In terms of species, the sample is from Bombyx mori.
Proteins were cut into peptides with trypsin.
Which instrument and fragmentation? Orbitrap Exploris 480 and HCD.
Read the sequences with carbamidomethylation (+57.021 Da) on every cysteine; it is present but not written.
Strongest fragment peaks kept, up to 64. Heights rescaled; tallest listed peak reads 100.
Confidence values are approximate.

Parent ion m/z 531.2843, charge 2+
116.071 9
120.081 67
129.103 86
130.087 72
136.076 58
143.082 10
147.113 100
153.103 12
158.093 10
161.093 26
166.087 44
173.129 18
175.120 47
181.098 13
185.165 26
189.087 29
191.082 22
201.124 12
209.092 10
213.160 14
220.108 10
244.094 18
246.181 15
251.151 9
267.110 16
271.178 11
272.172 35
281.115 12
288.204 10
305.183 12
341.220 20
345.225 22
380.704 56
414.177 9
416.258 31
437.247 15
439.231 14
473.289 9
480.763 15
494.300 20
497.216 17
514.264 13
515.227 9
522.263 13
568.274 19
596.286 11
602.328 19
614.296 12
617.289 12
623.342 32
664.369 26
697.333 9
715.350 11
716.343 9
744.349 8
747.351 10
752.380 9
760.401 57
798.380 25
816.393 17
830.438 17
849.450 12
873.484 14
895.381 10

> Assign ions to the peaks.
147.113 [y1 +K], 246.181 [y2 +V], 494.300 [y4 +FT], 623.342 [y5 +E], 760.401 [y6 +H], 380.704 [y6^2+], 873.484 [y7 +I], 437.247 [y7^2+], 480.763 [y8^2+ +S], 189.087 [b2 +TS], 439.231 [b4 +IH], 568.274 [b5 +E], 715.350 [b6 +F], 816.393 [b7 +T], 129.103 [y1-18], 130.087 [y1-17], 697.333 [b6-18], 798.380 [b7-18], 161.093 [a2], 173.129 [int(SI-28)], 201.124 [int(SI)], 251.151 [int(IH)], 267.110 [int(HE)], 414.177 [int(HEF)], 515.227 [int(HEFT)], 120.081 [immonium F]

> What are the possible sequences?
TSIHEFTVK [99%]

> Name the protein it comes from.
Glutathione peroxidase (gpx, Q4H1F9), residues 42 to 50.

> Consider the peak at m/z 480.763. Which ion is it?
The ion y8^2+ gives the peak at m/z 480.763; it corresponds to the last 8 residues (SIHEFTVK), charge 2+.